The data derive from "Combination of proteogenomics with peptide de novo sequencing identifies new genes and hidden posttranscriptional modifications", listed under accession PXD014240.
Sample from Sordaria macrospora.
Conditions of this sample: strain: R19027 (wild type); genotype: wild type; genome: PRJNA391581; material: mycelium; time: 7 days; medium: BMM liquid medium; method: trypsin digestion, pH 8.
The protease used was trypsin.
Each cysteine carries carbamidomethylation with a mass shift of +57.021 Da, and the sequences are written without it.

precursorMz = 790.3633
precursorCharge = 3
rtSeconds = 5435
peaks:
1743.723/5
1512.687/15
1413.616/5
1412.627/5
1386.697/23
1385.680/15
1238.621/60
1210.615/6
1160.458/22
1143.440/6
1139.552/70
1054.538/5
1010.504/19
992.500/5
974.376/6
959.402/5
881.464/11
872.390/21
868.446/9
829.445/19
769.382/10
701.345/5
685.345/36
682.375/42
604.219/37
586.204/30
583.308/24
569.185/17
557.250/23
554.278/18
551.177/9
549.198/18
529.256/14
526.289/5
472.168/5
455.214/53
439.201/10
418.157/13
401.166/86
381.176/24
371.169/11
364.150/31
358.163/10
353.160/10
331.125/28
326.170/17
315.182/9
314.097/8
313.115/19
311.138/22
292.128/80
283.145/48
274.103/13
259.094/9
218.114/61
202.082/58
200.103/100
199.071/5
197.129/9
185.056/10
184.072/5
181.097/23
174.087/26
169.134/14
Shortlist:
1. NSESGEPSWWKPVEEVFYQA, good, 90%
Mods: none | Formula: C109H149N25O35 | Mass error: +1.4 ppm | Share of listed intensity explained: 47% | Backbone bonds with an ion: 8 of 19 | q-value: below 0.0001 | Precursor neutral mass: 2368.068 Da
Labelled peaks:
y2-18 200.103
y2 218.114
b2 202.082
int PVEE 455.214
b6 604.219
int PSWWK 685.345
y3-17 364.150
b6-18 586.204
b3 331.125
a2 174.087
y3 381.176
int PSWW 557.250
b10 1160.458
b3-18 313.115
int PVEEV 554.278
int PVE 326.170
b4 418.157
int ESG 274.103
int PSW 371.169
int PSW-18 353.160
b2-17 185.056
int VEE 358.163
b3-17 314.097
b10-17 1143.440
b9 974.376
b2-18 184.072
int PVEEVF 701.345